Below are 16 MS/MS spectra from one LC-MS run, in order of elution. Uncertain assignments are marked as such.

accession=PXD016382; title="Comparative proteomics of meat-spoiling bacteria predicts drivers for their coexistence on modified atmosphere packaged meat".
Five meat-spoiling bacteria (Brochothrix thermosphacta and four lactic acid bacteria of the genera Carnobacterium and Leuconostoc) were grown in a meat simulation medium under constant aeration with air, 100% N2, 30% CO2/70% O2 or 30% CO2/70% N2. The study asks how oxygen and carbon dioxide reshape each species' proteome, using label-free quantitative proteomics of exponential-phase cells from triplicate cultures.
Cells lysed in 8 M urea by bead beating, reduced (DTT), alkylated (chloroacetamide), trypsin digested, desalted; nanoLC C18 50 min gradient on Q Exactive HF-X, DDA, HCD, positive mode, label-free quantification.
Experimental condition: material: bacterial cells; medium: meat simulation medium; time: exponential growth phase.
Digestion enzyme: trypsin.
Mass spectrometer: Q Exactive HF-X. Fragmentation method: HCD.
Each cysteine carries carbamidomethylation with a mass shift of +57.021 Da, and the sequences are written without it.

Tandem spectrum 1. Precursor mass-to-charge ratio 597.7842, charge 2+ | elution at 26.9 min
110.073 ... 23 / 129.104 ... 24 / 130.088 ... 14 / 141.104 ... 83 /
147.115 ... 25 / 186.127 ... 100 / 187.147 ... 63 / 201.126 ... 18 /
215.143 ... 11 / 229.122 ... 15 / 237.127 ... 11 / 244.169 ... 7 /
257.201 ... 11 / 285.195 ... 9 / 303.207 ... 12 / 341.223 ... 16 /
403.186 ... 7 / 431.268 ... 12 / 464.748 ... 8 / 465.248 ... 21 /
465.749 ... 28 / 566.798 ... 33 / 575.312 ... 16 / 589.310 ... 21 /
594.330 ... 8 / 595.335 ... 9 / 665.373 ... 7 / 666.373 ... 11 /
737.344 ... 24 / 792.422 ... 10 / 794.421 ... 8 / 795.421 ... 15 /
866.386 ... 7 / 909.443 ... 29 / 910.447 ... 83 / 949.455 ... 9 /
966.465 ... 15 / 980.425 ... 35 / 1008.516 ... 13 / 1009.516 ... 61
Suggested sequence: TINESQSEMR [60%]; else none of these [40%]
Precursor neutral mass: 1193.554 Da
Peak annotations: {"a2": 187.147, "b2": 215.143, "y8": 980.425}

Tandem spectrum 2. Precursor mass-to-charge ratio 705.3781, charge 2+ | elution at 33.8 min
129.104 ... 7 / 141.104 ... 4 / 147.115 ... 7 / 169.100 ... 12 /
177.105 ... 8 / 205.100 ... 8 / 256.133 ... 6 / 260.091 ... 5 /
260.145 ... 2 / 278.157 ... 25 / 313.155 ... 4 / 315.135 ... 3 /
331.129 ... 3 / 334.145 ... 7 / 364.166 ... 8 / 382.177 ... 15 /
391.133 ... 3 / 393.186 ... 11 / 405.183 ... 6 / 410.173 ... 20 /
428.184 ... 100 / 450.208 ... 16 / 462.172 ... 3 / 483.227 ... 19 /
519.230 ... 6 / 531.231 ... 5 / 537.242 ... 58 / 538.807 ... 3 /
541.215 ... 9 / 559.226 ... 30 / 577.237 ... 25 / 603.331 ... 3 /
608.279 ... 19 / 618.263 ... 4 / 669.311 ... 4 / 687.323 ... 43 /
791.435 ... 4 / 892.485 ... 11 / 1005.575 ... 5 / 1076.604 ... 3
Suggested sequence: GFEALTTDKTQAK [90%]
Precursor neutral mass: 1408.742 Da
Peak annotations: {"y1-H2O": 129.104, "y1": 147.115, "a2": 177.105, "b2": 205.100, "b3": 334.145, "b4": 405.183, "y10(2+)": 538.807, "y11(2+)": 603.331, "y7": 791.435, "y8": 892.485, "y9": 1005.575, "y10": 1076.604}

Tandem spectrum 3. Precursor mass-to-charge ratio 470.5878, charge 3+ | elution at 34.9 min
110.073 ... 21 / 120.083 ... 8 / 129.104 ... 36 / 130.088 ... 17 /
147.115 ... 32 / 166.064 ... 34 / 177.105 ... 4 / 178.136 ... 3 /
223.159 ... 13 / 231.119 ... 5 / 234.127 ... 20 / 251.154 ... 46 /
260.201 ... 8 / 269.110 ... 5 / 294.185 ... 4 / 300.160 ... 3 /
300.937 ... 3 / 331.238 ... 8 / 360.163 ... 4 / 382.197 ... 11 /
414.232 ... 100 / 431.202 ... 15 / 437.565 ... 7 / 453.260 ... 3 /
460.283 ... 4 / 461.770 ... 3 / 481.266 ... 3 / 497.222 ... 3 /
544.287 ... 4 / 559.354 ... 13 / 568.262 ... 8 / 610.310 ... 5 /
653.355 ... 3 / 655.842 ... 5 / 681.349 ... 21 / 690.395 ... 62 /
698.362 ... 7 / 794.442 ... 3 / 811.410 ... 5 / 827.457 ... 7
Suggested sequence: VPETHQIEDITK [60%]; else none of these [40%]
Precursor neutral mass: 1408.742 Da
Peak annotations: {"imm(H)": 110.073, "y1-NH3": 130.088, "y1": 147.115, "y11(2+)": 655.842}

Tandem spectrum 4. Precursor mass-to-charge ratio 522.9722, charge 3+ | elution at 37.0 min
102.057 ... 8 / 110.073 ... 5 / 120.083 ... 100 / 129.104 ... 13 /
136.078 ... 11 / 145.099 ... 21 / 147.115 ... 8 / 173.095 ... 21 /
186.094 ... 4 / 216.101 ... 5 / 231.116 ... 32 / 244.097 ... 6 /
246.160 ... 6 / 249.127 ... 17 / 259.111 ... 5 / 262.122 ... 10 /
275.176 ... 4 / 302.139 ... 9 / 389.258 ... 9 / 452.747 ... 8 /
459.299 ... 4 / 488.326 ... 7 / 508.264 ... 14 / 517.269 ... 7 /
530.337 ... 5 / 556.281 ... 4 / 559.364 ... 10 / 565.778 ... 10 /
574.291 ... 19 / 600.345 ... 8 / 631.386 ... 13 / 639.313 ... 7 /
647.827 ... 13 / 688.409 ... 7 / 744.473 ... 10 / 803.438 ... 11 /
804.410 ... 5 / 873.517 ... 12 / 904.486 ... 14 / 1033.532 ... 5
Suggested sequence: LGHTIIKPFQADAR [60%]; else none of these [40%]
Precursor neutral mass: 1565.895 Da
Peak annotations: {"imm(H)": 110.073, "imm(F)": 120.083, "y2": 246.160, "y7": 804.410}

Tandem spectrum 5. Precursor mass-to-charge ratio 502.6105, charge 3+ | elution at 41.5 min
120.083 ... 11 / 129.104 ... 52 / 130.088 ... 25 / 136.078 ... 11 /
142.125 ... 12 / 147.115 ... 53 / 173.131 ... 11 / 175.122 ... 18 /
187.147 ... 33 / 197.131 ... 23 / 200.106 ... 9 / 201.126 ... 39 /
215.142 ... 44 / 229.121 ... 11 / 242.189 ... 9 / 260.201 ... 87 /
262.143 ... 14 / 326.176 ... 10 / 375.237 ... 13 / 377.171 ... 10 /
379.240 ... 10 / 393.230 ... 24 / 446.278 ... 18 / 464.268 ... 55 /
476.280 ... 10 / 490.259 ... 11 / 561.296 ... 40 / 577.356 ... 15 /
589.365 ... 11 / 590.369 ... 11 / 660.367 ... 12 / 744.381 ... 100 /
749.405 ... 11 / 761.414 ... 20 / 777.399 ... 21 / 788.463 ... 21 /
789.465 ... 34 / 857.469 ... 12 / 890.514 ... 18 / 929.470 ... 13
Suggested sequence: VKEAVETGDIAAFR [90%]
Precursor neutral mass: 1504.810 Da
Peak annotations: {"imm(F)": 120.083, "y1": 175.122, "y3": 393.230, "y4": 464.268, "y5": 577.356, "y7": 749.405, "b9": 929.470}

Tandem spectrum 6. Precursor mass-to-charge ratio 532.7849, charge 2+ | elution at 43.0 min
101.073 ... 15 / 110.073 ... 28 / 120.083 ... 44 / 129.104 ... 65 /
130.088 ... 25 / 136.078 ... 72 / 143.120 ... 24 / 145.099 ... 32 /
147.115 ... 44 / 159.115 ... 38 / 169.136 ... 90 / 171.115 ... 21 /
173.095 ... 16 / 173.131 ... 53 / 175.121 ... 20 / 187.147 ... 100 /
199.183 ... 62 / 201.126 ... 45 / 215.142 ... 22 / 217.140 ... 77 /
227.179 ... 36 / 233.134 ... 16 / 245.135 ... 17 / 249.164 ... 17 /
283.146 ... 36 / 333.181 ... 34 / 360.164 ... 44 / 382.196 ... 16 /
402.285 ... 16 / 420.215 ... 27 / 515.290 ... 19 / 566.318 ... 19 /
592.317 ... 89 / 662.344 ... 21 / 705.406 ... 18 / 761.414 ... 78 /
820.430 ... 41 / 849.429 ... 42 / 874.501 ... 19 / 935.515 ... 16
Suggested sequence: LMDIPANYK [99%]
Precursor neutral mass: 1063.555 Da
Peak annotations: {"y1-H2O": 129.104, "y1-NH3": 130.088, "imm(Y)": 136.078, "y1": 147.115, "a2": 217.140, "b2": 245.135, "internal PAN": 283.146, "b3": 360.164, "y5": 592.317, "y6": 705.406, "y7": 820.430}

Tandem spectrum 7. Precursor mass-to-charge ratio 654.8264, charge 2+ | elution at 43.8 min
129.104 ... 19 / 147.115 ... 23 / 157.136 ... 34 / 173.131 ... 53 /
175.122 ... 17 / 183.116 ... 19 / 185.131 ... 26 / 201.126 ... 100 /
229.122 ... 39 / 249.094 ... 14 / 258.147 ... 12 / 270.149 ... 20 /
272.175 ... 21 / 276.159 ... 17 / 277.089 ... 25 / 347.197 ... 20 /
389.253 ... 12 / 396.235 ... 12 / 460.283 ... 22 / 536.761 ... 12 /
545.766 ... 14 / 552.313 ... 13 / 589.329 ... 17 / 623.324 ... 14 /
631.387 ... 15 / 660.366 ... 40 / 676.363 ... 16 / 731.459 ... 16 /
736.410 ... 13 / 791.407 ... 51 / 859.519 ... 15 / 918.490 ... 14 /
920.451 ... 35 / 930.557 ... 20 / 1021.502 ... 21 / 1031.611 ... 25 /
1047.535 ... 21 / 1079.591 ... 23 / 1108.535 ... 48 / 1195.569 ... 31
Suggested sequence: LSSTEMAELAEK [90%]
Precursor neutral mass: 1307.638 Da
Peak annotations: {"y1-H2O": 129.104, "y1": 147.115, "internal LA-CO": 157.136, "a2": 173.131, "b2-H2O": 183.116, "internal LA": 185.131, "b2": 201.126, "y2-H2O": 258.147, "b3-H2O": 270.149, "y2": 276.159, "y3": 347.197, "y4": 460.283, "y10-H2O(2+)": 545.766, "y5": 589.329, "y6": 660.366, "y7": 791.407, "y8": 920.451, "y9": 1021.502, "y10": 1108.535, "y11": 1195.569}

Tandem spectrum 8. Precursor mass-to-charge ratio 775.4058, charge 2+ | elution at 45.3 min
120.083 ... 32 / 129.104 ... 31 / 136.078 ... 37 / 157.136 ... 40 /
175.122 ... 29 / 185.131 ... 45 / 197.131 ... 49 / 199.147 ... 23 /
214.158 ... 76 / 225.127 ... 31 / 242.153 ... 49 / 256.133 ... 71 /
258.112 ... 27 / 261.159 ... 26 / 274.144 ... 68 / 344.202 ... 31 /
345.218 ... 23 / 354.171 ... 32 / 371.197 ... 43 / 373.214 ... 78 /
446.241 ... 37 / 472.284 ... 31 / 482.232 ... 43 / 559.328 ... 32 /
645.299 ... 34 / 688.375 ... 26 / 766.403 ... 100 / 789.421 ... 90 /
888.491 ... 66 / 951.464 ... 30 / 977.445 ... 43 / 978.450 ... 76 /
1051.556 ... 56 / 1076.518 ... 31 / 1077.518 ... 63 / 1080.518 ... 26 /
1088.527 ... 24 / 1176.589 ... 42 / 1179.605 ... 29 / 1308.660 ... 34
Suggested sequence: QLEQYVTELNANK [99%]
Precursor neutral mass: 1548.797 Da
Peak annotations: {"y1-H2O": 129.104, "imm(Y)": 136.078, "a2": 214.158, "b2-NH3": 225.127, "b2": 242.153, "internal EQ": 258.112, "y2": 261.159, "b3-NH3": 354.171, "b3": 371.197, "y4": 446.241, "b4-NH3": 482.232, "y5": 559.328, "b5-NH3": 645.299, "y6": 688.375, "precursor-H2O(2+)": 766.403, "y7": 789.421, "y8": 888.491, "y9": 1051.556, "y11": 1308.660}
Looks chimeric with: SSVVVVGTQWGDEGK (2+, m/z 774.40): b3 274.144, b4 373.214, b5 472.284, y9 977.445, y10 1076.518

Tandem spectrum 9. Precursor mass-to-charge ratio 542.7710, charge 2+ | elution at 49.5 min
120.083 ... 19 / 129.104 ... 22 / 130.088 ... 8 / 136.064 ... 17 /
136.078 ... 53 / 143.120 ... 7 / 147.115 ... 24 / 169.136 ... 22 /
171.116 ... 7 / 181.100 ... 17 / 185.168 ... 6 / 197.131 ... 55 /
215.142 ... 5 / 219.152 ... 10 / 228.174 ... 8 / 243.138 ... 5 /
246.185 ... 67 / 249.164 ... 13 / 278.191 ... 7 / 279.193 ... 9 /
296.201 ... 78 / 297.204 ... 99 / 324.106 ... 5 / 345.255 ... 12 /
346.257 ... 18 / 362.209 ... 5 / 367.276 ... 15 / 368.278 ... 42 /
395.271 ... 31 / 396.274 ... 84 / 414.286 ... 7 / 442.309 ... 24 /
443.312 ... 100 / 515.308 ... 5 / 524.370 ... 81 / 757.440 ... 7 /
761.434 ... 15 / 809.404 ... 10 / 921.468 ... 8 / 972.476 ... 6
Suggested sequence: YCLEQLMK [90%]
Precursor neutral mass: 1083.527 Da
Peak annotations: {"y1-NH3": 130.088, "imm(Y)": 136.078, "y1": 147.115, "b2": 324.106, "y6": 761.434, "y7": 921.468}

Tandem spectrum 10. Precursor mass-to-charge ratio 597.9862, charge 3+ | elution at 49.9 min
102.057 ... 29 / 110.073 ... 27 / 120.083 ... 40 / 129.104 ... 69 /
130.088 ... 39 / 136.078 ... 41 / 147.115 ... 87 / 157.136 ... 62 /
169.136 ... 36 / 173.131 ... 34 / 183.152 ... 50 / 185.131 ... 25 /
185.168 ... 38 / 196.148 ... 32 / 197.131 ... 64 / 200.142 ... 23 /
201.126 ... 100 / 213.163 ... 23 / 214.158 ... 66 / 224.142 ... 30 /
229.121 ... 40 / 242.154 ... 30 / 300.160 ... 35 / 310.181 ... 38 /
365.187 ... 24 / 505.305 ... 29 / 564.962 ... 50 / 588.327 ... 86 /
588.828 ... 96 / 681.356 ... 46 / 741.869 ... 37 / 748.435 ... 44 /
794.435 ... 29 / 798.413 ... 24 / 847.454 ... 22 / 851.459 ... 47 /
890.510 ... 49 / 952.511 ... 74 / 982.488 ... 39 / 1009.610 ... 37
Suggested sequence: VPIYSHLSYDVLEEK [90%]
Precursor neutral mass: 1790.937 Da
Peak annotations: {"imm(E)": 102.057, "imm(H)": 110.073, "y1-H2O": 129.104, "y1-NH3": 130.088, "imm(Y)": 136.078, "y1": 147.115, "a2": 169.136, "b2": 197.131, "y14(3+)": 564.962, "y12(2+)": 741.869, "y13(2+)": 798.413, "y8": 982.488}
Looks chimeric with: QLTGLEELYK (2+, m/z 597.33): b2 242.154, y2 310.181, y5 681.356, y6 794.435, y7 851.459, y8 952.511

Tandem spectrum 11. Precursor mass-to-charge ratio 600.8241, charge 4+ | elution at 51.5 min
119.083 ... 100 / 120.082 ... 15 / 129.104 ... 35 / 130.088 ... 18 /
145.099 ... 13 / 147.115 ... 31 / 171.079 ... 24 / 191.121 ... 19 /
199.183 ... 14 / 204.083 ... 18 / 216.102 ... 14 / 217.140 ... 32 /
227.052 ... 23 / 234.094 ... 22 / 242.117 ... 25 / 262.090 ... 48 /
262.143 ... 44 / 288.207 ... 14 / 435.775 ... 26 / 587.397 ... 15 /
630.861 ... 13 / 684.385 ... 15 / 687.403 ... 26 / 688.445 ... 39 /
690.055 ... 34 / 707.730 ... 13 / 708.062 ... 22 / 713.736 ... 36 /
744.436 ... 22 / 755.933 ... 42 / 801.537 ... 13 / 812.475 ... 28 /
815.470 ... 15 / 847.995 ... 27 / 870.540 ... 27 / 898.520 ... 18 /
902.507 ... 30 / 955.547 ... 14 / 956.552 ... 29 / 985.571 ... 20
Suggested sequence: TCAGTNTALHLVRPLGFSLEDK [99%]
Precursor neutral mass: 2399.267 Da
Peak annotations: {"imm(F)": 120.082, "y1-H2O": 129.104, "y1-NH3": 130.088, "y1": 147.115, "internal TN": 216.102, "a2": 234.094, "b2": 262.090, "y2": 262.143, "y11(2+)": 630.861, "y12(2+)": 687.403, "y19(3+)": 690.055, "y20(3+)": 713.736, "y13(2+)": 755.933, "y14(2+)": 812.475, "y15(2+)": 847.995, "y16(2+)": 898.520, "y17(2+)": 955.547}

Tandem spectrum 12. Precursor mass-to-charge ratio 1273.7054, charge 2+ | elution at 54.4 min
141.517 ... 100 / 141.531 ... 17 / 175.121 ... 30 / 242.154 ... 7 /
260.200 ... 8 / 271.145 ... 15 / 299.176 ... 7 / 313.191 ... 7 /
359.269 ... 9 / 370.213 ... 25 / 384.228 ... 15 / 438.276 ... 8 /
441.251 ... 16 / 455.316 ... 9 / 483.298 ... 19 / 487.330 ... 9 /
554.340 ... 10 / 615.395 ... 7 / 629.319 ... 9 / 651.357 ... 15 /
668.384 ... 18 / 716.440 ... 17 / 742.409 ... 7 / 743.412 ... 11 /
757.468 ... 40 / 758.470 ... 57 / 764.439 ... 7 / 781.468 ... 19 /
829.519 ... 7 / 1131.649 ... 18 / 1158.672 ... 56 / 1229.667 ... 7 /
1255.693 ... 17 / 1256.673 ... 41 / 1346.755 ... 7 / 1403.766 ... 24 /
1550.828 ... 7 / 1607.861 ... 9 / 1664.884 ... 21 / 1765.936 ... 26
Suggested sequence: IAGAAVANITGGFGSQGGSTLTQQVIK [99%]
Precursor neutral mass: 2545.396 Da
Peak annotations: {"b3": 242.154, "y2": 260.200, "internal AGAA": 271.145, "internal ANI": 299.176, "b4": 313.191, "y3": 359.269, "b5": 384.228, "b6": 483.298, "y4": 487.330, "b7": 554.340, "y5": 615.395, "b8-NH3": 651.357, "b8": 668.384, "y6": 716.440, "b9-NH3": 764.439, "b9": 781.468, "y7": 829.519, "y11": 1131.649, "y13": 1346.755, "y14": 1403.766, "y15": 1550.828, "y16": 1607.861, "y17": 1664.884, "y18": 1765.936}

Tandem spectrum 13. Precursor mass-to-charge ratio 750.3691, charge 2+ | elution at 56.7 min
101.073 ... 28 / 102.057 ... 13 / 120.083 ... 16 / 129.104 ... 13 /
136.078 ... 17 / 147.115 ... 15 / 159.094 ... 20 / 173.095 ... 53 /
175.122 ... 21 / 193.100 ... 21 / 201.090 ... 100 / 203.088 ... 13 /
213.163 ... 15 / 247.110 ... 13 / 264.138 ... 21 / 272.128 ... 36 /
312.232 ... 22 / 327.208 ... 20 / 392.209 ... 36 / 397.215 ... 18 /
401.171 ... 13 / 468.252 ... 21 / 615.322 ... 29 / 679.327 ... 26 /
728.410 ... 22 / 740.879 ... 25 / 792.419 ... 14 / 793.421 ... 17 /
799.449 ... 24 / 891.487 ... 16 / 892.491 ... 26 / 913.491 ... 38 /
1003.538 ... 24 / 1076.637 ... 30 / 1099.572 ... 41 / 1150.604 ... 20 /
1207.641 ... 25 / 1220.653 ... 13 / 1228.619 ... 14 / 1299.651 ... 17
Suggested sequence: AEAEWNALFASYK [90%]
Precursor neutral mass: 1498.724 Da
Peak annotations: {"imm(E)": 102.057, "imm(F)": 120.083, "y1-H2O": 129.104, "imm(Y)": 136.078, "y1": 147.115, "imm(W)": 159.094, "a2": 173.095, "b2": 201.090, "b3": 272.128, "y3": 397.215, "b4": 401.171, "y4": 468.252, "y5": 615.322, "y6": 728.410, "y7": 799.449, "y8": 913.491, "y9": 1099.572, "y10": 1228.619, "y11": 1299.651}

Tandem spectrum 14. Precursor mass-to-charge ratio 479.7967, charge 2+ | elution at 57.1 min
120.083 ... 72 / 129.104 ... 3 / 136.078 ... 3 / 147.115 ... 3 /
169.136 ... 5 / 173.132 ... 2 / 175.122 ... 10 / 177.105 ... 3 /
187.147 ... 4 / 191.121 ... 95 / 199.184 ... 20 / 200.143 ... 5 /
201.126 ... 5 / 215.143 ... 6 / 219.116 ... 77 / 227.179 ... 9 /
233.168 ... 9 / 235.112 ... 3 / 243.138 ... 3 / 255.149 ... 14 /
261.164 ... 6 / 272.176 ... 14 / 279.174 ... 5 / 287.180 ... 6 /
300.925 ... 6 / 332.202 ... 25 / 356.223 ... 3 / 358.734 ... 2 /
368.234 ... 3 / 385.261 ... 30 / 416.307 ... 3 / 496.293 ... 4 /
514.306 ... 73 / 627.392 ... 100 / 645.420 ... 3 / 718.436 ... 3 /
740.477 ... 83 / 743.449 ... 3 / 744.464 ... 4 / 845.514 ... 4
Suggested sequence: AFLLELPR [99%]
Precursor neutral mass: 957.579 Da
Peak annotations: {"imm(F)": 120.083, "y1": 175.122, "a2": 191.121, "internal LL-CO": 199.184, "internal LE-CO": 215.143, "b2": 219.116, "internal LL": 227.179, "internal FL-CO": 233.168, "internal LE": 243.138, "y2-NH3": 255.149, "internal FL": 261.164, "y2": 272.176, "b3": 332.202, "internal LLE": 356.223, "y3-NH3": 368.234, "y3": 385.261, "y4-H2O": 496.293, "y4": 514.306, "y5": 627.392, "y6": 740.477}

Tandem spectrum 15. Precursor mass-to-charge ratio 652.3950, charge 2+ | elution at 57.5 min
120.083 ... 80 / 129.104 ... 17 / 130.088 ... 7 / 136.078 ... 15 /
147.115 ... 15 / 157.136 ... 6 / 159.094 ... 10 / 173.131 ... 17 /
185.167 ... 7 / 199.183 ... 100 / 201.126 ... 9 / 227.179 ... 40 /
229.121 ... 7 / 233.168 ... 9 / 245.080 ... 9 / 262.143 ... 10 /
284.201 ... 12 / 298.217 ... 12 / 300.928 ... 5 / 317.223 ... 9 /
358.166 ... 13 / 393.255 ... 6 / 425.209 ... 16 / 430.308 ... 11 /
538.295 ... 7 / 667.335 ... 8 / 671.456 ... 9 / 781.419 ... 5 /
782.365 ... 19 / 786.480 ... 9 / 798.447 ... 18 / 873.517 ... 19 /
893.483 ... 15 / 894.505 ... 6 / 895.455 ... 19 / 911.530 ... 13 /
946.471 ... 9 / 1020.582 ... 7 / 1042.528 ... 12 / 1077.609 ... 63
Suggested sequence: IIGFSDGAIIGIK [99%]
Precursor neutral mass: 1302.775 Da
Peak annotations: {"imm(F)": 120.083, "y1-H2O": 129.104, "y1-NH3": 130.088, "y1": 147.115, "a2": 199.183, "b2": 227.179, "b3": 284.201, "internal AII": 298.217, "y3": 317.223, "y4": 430.308, "y7": 671.456, "y8": 786.480, "y9": 873.517, "y10": 1020.582, "y11": 1077.609}
Looks chimeric with: KVLVEDNLFLDELYDK (3+, m/z 651.69): y2 262.143, y3 425.209, y4 538.295, y5 667.335, y6 782.365, b7 798.447, y7 895.455, b8 911.530, y8 1042.528

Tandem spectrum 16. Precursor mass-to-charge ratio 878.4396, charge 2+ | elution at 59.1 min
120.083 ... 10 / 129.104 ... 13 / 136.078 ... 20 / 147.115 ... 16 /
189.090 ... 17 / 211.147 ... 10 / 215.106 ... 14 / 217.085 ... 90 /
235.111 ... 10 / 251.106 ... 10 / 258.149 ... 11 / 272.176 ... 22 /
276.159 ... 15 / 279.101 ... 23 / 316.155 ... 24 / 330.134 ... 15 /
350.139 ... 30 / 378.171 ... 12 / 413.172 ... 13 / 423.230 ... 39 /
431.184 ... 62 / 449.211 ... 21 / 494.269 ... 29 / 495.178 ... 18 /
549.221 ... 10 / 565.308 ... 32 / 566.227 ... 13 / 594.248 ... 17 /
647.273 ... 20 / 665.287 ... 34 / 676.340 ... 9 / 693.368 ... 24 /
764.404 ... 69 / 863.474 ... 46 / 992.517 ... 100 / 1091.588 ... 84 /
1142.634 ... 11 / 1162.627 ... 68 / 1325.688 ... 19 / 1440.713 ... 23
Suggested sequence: TDVDYAVEVAQAAFEK [99%]
Precursor neutral mass: 1754.865 Da
Peak annotations: {"imm(F)": 120.083, "y1-H2O": 129.104, "imm(Y)": 136.078, "y1": 147.115, "a2": 189.090, "internal DV": 215.106, "b2": 217.085, "internal YA": 235.111, "internal DY-CO": 251.106, "y2-H2O": 258.149, "y2": 276.159, "internal DY": 279.101, "b3": 316.155, "internal DVD": 330.134, "internal DYA": 350.139, "internal VDY": 378.171, "b4-H2O": 413.172, "y3": 423.230, "b4": 431.184, "internal VDYA": 449.211, "y4": 494.269, "y5": 565.308, "b5": 594.248, "b6-H2O": 647.273, "b6": 665.287, "y6-NH3": 676.340, "y6": 693.368, "y7": 764.404, "y8": 863.474, "y9": 992.517, "y10": 1091.588, "y11": 1162.627, "y12": 1325.688, "y13": 1440.713}